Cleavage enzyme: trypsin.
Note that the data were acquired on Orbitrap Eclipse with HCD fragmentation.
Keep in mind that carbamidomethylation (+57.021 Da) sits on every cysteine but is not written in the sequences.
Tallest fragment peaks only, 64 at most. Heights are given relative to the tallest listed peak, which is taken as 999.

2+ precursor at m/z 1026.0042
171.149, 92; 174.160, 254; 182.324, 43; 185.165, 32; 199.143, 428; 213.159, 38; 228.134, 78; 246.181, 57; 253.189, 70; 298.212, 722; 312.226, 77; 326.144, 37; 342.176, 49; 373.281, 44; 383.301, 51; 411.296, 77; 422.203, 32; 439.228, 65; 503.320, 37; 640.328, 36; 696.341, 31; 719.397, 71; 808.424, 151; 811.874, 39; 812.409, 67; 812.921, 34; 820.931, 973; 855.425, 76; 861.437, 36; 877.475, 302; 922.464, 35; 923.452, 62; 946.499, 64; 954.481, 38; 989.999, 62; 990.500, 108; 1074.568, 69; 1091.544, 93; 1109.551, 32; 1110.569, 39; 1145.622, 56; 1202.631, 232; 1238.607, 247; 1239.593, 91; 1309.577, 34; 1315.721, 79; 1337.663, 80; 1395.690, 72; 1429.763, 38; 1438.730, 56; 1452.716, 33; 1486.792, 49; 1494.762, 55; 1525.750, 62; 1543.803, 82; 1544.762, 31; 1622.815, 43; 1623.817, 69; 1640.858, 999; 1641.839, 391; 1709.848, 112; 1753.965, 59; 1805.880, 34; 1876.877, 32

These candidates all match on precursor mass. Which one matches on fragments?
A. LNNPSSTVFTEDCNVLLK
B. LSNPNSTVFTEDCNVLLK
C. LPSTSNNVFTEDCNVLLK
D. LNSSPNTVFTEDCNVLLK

Candidate A: LNNPSSTVFTEDCNVLLK. Matched b and y ions stand at 13 for A, 8 for B, 6 for C and 8 for D.

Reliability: firm
Peaks accounted for: {"228.13": "b2", "342.18": "b3", "373.28": "y3", "422.20": "b4-17", "439.23": "b4", "696.34": "b7-18", "855.43": "y15^2", "861.44": "y7", "990.50": "y8", "1091.54": "y9", "1238.61": "y10", "1337.66": "y11", "1438.73": "y12", "1525.75": "y13", "1709.85": "y15", "1805.88": "y16-18"}